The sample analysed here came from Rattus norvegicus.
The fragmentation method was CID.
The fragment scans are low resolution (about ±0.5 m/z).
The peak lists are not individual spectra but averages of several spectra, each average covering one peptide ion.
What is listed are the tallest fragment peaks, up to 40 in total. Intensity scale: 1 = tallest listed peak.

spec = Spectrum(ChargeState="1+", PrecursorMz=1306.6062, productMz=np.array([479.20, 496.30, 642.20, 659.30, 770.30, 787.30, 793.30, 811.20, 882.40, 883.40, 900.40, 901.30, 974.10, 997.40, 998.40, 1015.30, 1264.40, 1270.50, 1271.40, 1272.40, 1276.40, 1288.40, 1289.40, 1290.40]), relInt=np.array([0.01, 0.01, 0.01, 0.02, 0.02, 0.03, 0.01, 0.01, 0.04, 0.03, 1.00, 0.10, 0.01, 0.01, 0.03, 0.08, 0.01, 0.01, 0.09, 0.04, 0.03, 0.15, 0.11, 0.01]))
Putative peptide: YQDLGAYYSAR
Posterior probability: 99%
Also possible: none close
PTMs: none
Elemental formula: C59H83N15O19
Theoretical neutral mass: 1305.5990 Da
Matched intensity: 73%
Order not fixed by the main ion series: Y1-Q2, G5-R11
Matched peaks: 787.30 [y7]; 900.40 [y8 +L]; 1015.30 [y9 +D]; 1288.40 [prec-H2O]; 901.30 [y8 M+1]